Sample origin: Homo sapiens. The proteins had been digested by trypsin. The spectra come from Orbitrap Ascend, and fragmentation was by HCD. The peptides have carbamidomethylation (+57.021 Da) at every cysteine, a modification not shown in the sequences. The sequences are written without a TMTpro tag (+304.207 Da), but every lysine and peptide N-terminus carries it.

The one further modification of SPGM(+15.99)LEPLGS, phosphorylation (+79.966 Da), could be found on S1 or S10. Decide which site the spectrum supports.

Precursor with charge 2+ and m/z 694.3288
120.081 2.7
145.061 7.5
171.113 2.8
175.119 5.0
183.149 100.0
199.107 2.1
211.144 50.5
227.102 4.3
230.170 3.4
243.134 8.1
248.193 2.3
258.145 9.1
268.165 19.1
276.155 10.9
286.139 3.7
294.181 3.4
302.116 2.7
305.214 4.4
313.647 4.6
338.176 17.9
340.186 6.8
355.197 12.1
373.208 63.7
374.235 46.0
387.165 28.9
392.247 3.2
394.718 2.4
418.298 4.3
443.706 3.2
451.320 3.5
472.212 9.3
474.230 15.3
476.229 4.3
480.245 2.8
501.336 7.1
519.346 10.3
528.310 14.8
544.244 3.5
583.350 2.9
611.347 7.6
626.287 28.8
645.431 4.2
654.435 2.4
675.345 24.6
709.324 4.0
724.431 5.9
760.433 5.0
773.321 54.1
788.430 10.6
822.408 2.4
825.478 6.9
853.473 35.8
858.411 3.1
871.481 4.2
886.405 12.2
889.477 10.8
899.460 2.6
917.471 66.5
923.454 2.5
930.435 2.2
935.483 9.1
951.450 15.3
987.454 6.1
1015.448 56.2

A fit to y(4) at 373.208, b(4) at 773.321 and b(6) at 1015.448 is obtained with S1 and not with S10. The site is S1: S(+79.97)PGM(+15.99)LEPLGS.

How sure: 99%
Interpreted peaks:
276.16 → y(3)
373.21 → y(4)
472.21 → b(1)
626.29 → b(3)
773.32 → b(4)
886.41 → b(5)
1015.45 → b(6)
145.06 → y(2)-H2O
258.15 → y(3)-H2O
355.20 → y(4)-H2O
528.31 → b(3)-H3PO4
675.35 → b(4)-H3PO4
709.32 → b(4)-CH4SO
788.43 → b(5)-H3PO4
822.41 → b(5)-CH4SO
917.47 → b(6)-H3PO4
951.45 → b(6)-CH4SO
858.41 → a(5)
987.45 → a(6)
171.11 → LG internal
183.15 → PL-CO internal
199.11 → EP-CO internal
211.14 → PL internal
227.10 → EP internal
243.13 → LE internal
268.17 → PLG internal
302.12 → PGM(+15.99) internal
340.19 → LEP internal
544.24 → PGM(+15.99)LE internal
305.21 → cleaved tag